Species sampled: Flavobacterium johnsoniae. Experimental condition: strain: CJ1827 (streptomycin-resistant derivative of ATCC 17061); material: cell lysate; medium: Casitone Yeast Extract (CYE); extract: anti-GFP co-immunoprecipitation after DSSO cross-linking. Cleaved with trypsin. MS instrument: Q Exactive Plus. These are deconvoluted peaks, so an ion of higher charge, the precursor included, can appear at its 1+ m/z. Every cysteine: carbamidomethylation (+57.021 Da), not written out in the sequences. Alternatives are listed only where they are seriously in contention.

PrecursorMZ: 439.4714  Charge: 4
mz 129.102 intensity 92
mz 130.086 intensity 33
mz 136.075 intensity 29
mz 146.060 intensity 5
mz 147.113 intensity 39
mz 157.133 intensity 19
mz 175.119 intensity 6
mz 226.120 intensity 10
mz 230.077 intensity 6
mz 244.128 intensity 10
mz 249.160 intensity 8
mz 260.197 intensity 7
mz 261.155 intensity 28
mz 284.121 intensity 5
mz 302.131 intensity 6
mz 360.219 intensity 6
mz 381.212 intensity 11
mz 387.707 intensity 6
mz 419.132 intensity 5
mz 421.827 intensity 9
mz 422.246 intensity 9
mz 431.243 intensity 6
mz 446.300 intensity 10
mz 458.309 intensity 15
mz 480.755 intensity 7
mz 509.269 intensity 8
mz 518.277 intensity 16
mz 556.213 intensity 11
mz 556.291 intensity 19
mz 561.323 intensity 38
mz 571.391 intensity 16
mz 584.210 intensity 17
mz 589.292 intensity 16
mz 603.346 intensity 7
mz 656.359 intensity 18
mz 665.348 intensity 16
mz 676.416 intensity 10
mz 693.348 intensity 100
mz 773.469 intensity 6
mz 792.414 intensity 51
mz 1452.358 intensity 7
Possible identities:
1. HTIFGHVVSGMDNVNK, confident, 99%
Modifications: none
Molecular formula: C76H119N23O23S
Precursor mass error: -0.3 ppm
Intensity explained: 61%
Bonds covered: 8 of 15
Measured neutral mass: 1753.856 Da
Order not shown by the fragments: H1-G5, V8-G10, D12-N13
Fragment assignments: 147.11 -> y_1 +K; 261.16 -> y_2 +N; 360.22 -> y_3 +V; 589.29 -> y_5 +DN; 556.29 -> b_5; 693.35 -> b_6 +H; 792.41 -> b_7 +V; 518.28 -> b_10 2+ +VSG; 129.10 -> y_1-H2O; 130.09 -> y_1-NH3; 244.13 -> y_2-NH3; 387.71 -> b_7-H2O 2+; 480.76 -> b_9-H2O 2+; 509.27 -> b_10-H2O 2+; 665.35 -> a_6; 230.08 -> DN internal